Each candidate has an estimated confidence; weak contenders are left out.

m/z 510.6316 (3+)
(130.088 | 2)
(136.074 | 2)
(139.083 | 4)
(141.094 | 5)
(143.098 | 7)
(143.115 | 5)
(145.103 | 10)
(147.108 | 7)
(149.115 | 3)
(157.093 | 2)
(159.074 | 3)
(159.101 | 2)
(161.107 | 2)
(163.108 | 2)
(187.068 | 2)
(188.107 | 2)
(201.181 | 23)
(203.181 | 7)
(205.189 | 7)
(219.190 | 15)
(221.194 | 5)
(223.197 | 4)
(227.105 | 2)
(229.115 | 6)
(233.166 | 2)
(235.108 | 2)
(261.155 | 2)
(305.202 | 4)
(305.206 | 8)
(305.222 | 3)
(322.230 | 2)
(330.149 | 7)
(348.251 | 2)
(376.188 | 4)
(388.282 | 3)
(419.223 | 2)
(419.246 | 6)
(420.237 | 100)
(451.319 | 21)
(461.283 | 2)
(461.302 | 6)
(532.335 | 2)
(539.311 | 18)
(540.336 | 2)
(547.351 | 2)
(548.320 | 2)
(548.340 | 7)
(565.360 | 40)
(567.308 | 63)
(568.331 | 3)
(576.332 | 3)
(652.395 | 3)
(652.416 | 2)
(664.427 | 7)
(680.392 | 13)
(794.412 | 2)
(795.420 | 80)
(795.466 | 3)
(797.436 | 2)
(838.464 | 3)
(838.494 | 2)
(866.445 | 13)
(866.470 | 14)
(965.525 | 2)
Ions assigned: 376.19 (internal FLD), 420.24 (b1), 451.32 (y1), 539.31 (a2), 547.35 (y2-H2O), 548.34 (y2-NH3), 565.36 (y2), 567.31 (b2), 652.40 (a3), 664.43 (y3), 680.39 (b3), 795.42 (b4), 838.46 (a5), 866.45 (b5), 965.53 (b6)
Proposed peptides:
#1 (itraq8)-DFLDAVNK(itraq8) | very strong
Theoretical neutral mass: 1528.8711 Da
Precursor error: +1.2 ppm
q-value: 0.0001
Order not fixed by the main ion series: none

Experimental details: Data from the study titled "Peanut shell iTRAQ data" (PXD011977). The sample was obtained from Arachis hypogaea. Sample conditions: run type: fraction series; material: shell; extract: high-pH reversed-phase peptide fraction; itraq channels: mixed treatment conditions. For digestion, trypsin was used. The instrument was TripleTOF 5600.